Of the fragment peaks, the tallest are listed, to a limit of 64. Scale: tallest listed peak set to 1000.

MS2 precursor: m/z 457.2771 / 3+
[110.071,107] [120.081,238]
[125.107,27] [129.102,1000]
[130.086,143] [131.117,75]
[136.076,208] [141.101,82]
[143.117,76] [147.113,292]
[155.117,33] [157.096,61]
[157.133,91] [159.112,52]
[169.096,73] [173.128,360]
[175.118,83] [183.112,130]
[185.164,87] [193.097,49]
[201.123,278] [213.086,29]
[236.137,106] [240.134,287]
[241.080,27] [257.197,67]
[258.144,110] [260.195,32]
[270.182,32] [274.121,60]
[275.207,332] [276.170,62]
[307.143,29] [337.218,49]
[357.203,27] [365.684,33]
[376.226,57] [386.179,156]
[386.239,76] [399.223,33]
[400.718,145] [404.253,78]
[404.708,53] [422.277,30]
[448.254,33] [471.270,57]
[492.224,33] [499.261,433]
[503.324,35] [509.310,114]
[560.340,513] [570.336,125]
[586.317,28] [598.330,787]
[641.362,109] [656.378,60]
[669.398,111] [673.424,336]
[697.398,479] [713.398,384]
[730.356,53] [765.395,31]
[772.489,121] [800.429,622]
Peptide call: (cam)-GRDIVVLGVEKK
Match probability: 50%
Other candidates: GRD(cam)IVVLGVEKK (prob. 10%); anything else (prob. 40%)
These differ only in where the modification sits.
Measured neutral mass: 1368.809 Da
Matched peaks, assuming the first:
[110.071,107](?) [120.081,238](?)
[125.107,27](?) [129.102,1000](y1-H2O)
[130.086,143](y1-NH3) [131.117,75](?)
[136.076,208](?) [141.101,82](?)
[143.117,76](?) [147.113,292](y1)
[155.117,33](?) [157.096,61](?)
[157.133,91](?) [159.112,52](?)
[169.096,73](?) [173.128,360](?)
[175.118,83](?) [183.112,130](?)
[185.164,87](?) [193.097,49](?)
[201.123,278](?) [213.086,29](?)
[236.137,106](?) [240.134,287](?)
[241.080,27](?) [257.197,67](y2-H2O)
[258.144,110](?) [260.195,32](?)
[270.182,32](VLG internal) [274.121,60](?)
[275.207,332](y2) [276.170,62](?)
[307.143,29](?) [337.218,49](y6++)
[357.203,27](?) [365.684,33](?)
[376.226,57](?) [386.179,156](b3)
[386.239,76](y3-H2O) [399.223,33](LGVE internal)
[400.718,145](?) [404.253,78](y3)
[404.708,53](?) [422.277,30](?)
[448.254,33](?) [471.270,57](a4)
[492.224,33](?) [499.261,433](b4)
[503.324,35](y4) [509.310,114](?)
[560.340,513](y5) [570.336,125](a5)
[586.317,28](?) [598.330,787](b5)
[641.362,109](?) [656.378,60](?)
[669.398,111](?) [673.424,336](y6)
[697.398,479](b6) [713.398,384](?)
[730.356,53](?) [765.395,31](?)
[772.489,121](y7) [800.429,622](?)

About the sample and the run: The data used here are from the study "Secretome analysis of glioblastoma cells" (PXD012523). Origin (species): Homo sapiens. The study asks which proteins glioblastoma cells secrete under hypoxia in a PERK-dependent way. Conditioned serum-free media from LN308 cells were collected after 72 h under hypoxia or normoxia, with or without the PERK inhibitor GSK2606414, and analysed by label-free shotgun proteomics. Conditions of this sample: strain: LN308 glioblastoma cell line; material: conditioned medium (secretome); medium: serum-free DMEM; extract: ethanol-precipitated proteins, tryptic digest. The peptides result from digestion with trypsin. Run on Q Exactive, fragmented with HCD.